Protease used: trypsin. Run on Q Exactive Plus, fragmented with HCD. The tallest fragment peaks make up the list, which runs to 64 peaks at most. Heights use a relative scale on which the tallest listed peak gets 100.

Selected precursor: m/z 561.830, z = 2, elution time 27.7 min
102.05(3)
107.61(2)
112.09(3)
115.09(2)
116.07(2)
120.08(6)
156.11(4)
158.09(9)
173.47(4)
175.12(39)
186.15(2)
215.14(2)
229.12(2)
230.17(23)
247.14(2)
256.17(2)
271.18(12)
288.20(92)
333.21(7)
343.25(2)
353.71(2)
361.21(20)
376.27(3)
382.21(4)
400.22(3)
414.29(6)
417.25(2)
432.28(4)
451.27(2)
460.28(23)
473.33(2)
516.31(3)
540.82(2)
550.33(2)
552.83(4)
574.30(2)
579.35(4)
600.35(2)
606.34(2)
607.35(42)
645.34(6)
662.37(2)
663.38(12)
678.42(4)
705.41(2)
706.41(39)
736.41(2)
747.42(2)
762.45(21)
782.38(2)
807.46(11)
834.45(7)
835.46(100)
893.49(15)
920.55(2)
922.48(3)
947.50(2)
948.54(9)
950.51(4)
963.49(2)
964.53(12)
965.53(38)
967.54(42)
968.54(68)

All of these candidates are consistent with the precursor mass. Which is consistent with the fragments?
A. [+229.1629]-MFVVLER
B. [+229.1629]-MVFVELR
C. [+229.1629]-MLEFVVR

Option B. Matches (b and y ions) = 8 for A, 12 for B and 4 for C.

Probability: 99%
Ions assigned:
mz,ion
102.05,imm E
112.09,imm R-NH3
120.08,imm F
158.09,y1-NH3
175.12,y1
229.12,VE internal
230.17,whole tag
247.14,VF internal
271.18,y2-NH3
288.20,y2
333.21,a1
361.21,b1
400.22,y3-NH3
417.25,y3
432.28,a2
460.28,b2
516.31,y4
552.83,p-H2O++
579.35,a3
607.35,b3
663.38,y5
678.42,a4
706.41,b4
762.45,y6
807.46,a5
835.46,b5
920.55,a6
948.54,b6